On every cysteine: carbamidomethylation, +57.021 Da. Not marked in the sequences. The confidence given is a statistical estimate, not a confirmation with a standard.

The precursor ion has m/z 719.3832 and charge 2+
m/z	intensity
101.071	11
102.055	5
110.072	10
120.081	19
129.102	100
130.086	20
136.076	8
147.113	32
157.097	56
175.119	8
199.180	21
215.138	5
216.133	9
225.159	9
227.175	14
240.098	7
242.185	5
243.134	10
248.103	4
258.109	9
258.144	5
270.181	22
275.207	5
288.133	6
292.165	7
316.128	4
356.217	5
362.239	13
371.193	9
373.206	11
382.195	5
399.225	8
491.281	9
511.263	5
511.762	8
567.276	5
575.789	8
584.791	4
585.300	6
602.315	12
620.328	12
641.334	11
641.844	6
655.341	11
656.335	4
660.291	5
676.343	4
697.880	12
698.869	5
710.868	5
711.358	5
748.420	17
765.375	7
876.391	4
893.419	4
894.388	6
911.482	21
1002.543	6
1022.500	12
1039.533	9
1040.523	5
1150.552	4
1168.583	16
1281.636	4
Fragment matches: 147.113 y1+; 275.207 y2+; 362.239 y3+; 491.281 y4+; 620.328 y5+; 748.420 y6+; 911.482 y7+; 1039.533 y8+; 1168.583 y9+; 584.791 y9++; 641.334 y10++; 157.097 b1+; 270.181 b2+; 399.225 b3+; 130.086 y1-NH3+; 602.315 y5-H2O+; 511.263 y8-H2O++; 511.762 y8-NH3++; 575.789 y9-H2O++; 129.102 a1+; 242.185 a2+; 710.868 precursor-NH3++; 215.138 internal LE-CO; 216.133 internal SK; 240.098 internal EQ-H2O; 243.134 internal LE; 258.109 internal EQ; 258.144 internal KE; 292.165 internal YK; 371.193 internal LEQ; 101.071 Imm-Q; 102.055 Imm-E; 136.076 Imm-Y
Leading candidate: [Carbamyl]-LLEQYKEESKK
Confidence: firm
PTMs: carbamylation on the N-terminus
Molecular formula: C63H104N16O22
Theoretical neutral mass: 1436.7511 Da
Mass error: +0.5 ppm
Backbone bonds with an ion: 10 of 10
Protein: Heterogeneous nuclear ribonucleoprotein U (HNRNPU, Q00839)
Position in protein: 665-675
Measured neutral mass: 1436.752 Da

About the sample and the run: The sample analysed here came from Homo sapiens. Experimental condition: material: lung tissue; clinical group: lung squamous cell carcinoma tumor; method: label-free LC-MS/MS, Q Exactive, basic reversed-phase fractionation; fraction: bRPLC fraction 10. Cleaved with trypsin. Fragmentation technique: HCD.